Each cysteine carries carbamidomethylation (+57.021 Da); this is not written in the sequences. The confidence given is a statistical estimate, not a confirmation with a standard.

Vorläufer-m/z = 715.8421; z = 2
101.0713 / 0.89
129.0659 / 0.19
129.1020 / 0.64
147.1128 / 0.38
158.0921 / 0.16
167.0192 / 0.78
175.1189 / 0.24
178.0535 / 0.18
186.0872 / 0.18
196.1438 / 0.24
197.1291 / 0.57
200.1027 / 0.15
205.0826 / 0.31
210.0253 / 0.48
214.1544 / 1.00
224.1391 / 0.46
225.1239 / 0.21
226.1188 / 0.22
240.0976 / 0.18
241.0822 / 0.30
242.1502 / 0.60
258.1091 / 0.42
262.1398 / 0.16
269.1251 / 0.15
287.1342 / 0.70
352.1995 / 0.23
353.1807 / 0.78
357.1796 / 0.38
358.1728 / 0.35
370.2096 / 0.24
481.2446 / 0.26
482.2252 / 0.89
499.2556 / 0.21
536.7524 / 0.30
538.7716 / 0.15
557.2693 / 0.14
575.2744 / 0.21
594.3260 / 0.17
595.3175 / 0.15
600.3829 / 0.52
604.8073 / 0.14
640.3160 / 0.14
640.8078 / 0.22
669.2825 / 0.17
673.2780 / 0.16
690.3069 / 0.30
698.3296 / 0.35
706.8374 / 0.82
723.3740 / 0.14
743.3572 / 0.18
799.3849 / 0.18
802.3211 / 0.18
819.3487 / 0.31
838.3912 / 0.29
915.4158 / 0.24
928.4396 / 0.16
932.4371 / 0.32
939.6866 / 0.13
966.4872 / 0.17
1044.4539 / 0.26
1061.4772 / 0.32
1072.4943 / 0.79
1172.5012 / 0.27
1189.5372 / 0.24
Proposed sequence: QLQELEDKQNAD (0.99)
Formula: C58H95N17O25 | Calculated mass: 1429.6685 Da | Precursor error: +0.8 ppm | Share of listed intensity explained: 56% | Cleavages seen: 7 of 11 | Termini: one end was not made by the enzyme
Assigned peaks: 205.0826 -> y2 +AD, 575.2744 -> y5 +KQN, 690.3069 -> y6 +D, 819.3487 -> y7 +E, 932.4371 -> y8 +L, 1061.4772 -> y9 +E, 1189.5372 -> y10 +Q, 242.1502 -> b2 +QL, 370.2096 -> b3 +Q, 499.2556 -> b4 +E, 557.2693 -> y5-H2O, 673.2780 -> y6-NH3, 802.3211 -> y7-NH3, 915.4158 -> y8-NH3, 1044.4539 -> y9-NH3, 1172.5012 -> y10-NH3, 224.1391 -> b2-H2O, 225.1239 -> b2-NH3, 352.1995 -> b3-H2O, 353.1807 -> b3-NH3, 481.2446 -> b4-H2O, 482.2252 -> b4-NH3, 594.3260 -> b5-H2O, 723.3740 -> b6-H2O, 838.3912 -> b7-H2O, 966.4872 -> b8-H2O, 640.3160 -> b11-H2O++, 640.8078 -> b11-NH3++, 101.0713 -> a1, 214.1544 -> a2, 706.8374 -> p-H2O++, 158.0921 -> int(NA-CO), 186.0872 -> int(NA), 240.0976 -> int(QE-H2O), 258.1091 -> int(QE)

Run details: Sample species: Homo sapiens. Conditions of this sample: material: brain; extract: sarkosyl-insoluble fraction; clinical group: Parkinson's disease; method: label-free LC-MS/MS, Q Exactive Plus. Proteolysis: trypsin. The fragments were produced by HCD.